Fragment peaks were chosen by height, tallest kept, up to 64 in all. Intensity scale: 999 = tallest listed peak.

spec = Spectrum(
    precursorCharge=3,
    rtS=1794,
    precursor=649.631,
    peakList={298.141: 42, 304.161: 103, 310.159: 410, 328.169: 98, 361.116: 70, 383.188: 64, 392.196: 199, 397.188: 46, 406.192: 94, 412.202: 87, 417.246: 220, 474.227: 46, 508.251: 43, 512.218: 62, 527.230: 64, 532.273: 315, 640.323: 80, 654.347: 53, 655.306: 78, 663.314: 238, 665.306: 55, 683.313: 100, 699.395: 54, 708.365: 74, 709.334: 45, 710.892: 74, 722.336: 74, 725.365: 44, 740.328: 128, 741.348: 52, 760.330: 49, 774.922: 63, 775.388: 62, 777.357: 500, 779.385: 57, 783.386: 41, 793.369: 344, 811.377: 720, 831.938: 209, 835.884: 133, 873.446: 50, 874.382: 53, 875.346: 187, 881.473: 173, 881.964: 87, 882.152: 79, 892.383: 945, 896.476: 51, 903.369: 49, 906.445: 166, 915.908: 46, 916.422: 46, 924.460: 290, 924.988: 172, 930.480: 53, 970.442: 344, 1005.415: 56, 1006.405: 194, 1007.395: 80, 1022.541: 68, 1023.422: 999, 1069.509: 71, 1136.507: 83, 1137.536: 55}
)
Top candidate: GK(bio)DGVGAIMDNMDLER, probable
Chemical formula: C79H131N23O28S3; Calculated mass: 1945.8696 Da; Matched intensity: 62%; Bond coverage: 11 of 15; Species: Myxococcus xanthus; Measured neutral mass: 1945.871 Da
Fragment annotation:
mz,ion
304.16,y2
361.12,int. MDN
397.19,b7-18^2+
406.19,b7^2+
412.20,b2
417.25,y3
474.23,y13^3+
512.22,y8^2+
527.23,b3
532.27,y4
663.31,y5
665.31,b5-18
683.31,b5
722.34,b6-18
760.33,y6-17
777.36,y6
783.39,a7
793.37,b7-18
811.38,b7
892.38,y7
906.45,b8-18
924.46,b8
1005.42,y8-18
1006.41,y8-17
1023.42,y8
1136.51,y9

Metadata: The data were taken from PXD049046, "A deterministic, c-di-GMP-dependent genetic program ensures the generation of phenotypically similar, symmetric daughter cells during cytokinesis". Material from Myxococcus xanthus was analysed. The proteins had been digested by trypsin. Fragment spectra were generated by HCD and measured on Orbitrap Exploris 480.